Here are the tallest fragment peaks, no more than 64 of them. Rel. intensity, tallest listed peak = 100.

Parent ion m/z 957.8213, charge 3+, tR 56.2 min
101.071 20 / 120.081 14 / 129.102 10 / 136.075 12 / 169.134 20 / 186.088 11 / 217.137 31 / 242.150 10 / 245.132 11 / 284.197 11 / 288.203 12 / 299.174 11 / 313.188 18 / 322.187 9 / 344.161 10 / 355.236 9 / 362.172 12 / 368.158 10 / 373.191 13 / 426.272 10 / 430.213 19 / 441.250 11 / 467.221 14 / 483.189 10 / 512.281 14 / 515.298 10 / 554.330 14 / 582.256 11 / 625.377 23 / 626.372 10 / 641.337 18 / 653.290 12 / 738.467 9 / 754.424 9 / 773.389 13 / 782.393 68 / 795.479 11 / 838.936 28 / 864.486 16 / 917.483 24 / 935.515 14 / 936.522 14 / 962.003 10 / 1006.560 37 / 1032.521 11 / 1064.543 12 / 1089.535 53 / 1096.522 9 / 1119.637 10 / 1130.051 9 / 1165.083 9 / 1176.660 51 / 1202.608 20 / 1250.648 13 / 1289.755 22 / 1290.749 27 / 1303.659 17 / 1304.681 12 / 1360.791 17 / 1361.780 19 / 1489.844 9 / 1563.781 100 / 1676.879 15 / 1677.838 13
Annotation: Q immonium 101.071, F immonium 120.081, Y immonium 136.075, int(QG) 186.088, a2 217.137, int(GLA) 242.150, b2 245.132, y2 288.203, int(QGL) 299.174, int(PYT-H2O) 344.161, int(PYT) 362.172, int(GYF) 368.158, b3 373.191, b4 430.213, int(LSHE) 467.221, int(DGYF) 483.189, y5 641.337, y6 754.424, y13-H2O 2+ 773.389, y13 2+ 782.393, y14 2+ 838.936, y7 917.483, y16 2+ 962.003, y8 1032.521, y9 1089.535, b10 1096.522, y20 2+ 1165.083, y10 1202.608, y11 1303.659, y13 1563.781, y14 1676.879
Call: LMQGLADGYFVLPYTIGDYLSHEIR (confidence 99%)
Modified residues: none
Molecular formula: C133H199N31O38S
Mass error: +3.7 ppm
Matched intensity: 55%
Backbone bonds with an ion: 16 of 24
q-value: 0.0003
Protein: succinate dehydrogenase (Celly_1407, F0RHX0)
Protein's organism: Cellulophaga lytica
Precursor neutral mass: 2870.442 Da

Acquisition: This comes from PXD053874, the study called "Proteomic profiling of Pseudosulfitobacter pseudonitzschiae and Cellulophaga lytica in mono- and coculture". The study covers Cellulophaga lytica and Pseudosulfitobacter pseudonitzschiae. Recorded for this sample: material: cells from agar colonies; medium: RMAR agar (1.2% agar). The peptides come from proteins digested with trypsin. Run on Orbitrap Exploris 480, fragmented with HCD.